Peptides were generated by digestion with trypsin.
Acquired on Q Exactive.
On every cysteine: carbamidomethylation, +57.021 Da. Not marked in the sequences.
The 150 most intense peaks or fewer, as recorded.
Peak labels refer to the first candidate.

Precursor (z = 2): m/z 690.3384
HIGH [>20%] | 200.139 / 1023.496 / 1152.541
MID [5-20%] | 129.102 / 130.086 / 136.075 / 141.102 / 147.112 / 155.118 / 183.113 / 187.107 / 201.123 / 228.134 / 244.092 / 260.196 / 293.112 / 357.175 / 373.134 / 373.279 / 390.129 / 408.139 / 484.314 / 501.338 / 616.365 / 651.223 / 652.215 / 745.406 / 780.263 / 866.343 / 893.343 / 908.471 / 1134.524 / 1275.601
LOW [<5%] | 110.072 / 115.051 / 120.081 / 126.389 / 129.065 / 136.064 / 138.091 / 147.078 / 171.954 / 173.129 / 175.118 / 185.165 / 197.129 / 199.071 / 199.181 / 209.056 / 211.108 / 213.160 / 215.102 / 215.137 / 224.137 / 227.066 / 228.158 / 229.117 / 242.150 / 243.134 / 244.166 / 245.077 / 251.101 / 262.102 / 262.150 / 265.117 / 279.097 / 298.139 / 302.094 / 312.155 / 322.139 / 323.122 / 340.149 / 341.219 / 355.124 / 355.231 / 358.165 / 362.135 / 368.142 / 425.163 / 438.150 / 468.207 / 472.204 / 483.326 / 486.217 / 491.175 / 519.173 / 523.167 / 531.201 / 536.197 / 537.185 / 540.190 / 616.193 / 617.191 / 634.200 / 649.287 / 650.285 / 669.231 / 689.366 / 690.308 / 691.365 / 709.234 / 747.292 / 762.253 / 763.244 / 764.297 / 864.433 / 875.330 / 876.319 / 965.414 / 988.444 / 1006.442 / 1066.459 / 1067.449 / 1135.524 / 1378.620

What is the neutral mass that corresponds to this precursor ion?
1378.662 Da = 2 × (m/z − 1.00728).

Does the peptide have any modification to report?
Negative.

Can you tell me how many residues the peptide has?
11 residues in total.

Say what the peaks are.
147.112 y1 +K
260.196 y2 +I
373.279 y3 +I
501.338 y4 +Q
616.365 y5 +D
745.406 y6 +E
908.471 y7 +Y
1023.496 y8 +D
1152.541 y9 +E
228.134 b2 +NI
357.175 b3 +E
472.204 b4 +D
129.102 y1-H2O
130.086 y1-NH3
483.326 y4-H2O
484.314 y4-NH3
1134.524 y9-H2O
211.108 b2-NH3
340.149 b3-NH3
200.139 a2
215.137 IE-CO internal
227.066 ED-H2O internal
242.150 QI internal
243.134 IE internal
244.092 DQ internal
245.077 ED internal
251.101 DY-CO internal
265.117 YE-CO internal
279.097 DY internal
293.112 YE internal
355.124 EDQ-H2O internal
355.231 QII internal
373.134 EDQ internal
390.129 EDY-H2O internal
408.139 EDY internal
486.217 EDQI internal
523.167 DYED internal
536.197 YEDQ internal
537.185 EDYE internal
136.075 Y immonium
1135.524 y9-H2O isotope

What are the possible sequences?
1) NIEDYEDQIIK | 99%

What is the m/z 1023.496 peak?
The m/z 1023.496 peak is y8, meaning the last 8 residues (DYEDQIIK), charge 1+.

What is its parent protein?
cAMP-dependent protein kinase type II regulatory subunit (409390, A0A7M7TEX3), residues 361 to 371.

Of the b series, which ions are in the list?
b2, b3 and b4.